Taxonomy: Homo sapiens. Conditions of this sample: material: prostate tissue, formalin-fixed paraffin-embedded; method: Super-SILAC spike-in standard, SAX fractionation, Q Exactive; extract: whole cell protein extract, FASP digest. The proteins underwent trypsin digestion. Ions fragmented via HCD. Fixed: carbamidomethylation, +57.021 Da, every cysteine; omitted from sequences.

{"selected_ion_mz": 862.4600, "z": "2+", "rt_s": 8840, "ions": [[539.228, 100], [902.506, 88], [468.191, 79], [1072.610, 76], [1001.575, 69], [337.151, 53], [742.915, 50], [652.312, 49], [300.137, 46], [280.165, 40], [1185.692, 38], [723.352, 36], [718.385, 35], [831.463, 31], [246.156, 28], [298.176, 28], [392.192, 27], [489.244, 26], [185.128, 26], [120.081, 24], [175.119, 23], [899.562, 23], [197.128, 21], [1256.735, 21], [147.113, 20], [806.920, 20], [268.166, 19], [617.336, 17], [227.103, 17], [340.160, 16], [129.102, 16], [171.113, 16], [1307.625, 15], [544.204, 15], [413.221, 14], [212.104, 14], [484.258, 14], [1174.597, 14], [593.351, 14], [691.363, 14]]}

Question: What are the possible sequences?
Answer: [Gln->pyro-Glu]-QQPMALAVALTKGGEAR
ID confidence: 99%

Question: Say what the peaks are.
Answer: {"int(AV)": 171.11, "y1": 175.12, "int(AL)": 185.13, "a2": 212.10, "y2": 246.16, "int(PMA)": 300.14, "b3": 337.15, "int(PMAL)": 413.22, "b4": 468.19, "int(PMALA)": 484.26, "y5": 489.24, "b5": 539.23, "y12++": 593.35, "y6": 617.34, "b6": 652.31, "y7": 718.39, "b7": 723.35, "y15++": 742.92, "y8": 831.46, "y9": 902.51, "y10": 1001.58, "y11": 1072.61, "y12": 1185.69, "y13": 1256.74}

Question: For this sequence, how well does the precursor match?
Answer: The theoretical value, m/z 862.4616, yields a relative error of -1.9 ppm.

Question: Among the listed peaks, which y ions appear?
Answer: y1, y2, y5, y6, y7, y8, y9, y10, y11, y12, y13 and y15.

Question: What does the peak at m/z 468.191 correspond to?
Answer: The signal at m/z 468.191 corresponds to b4, namely the first 4 residues (QQPM), charge 1+.

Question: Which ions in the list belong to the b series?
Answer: b3, b4, b5, b6 and b7.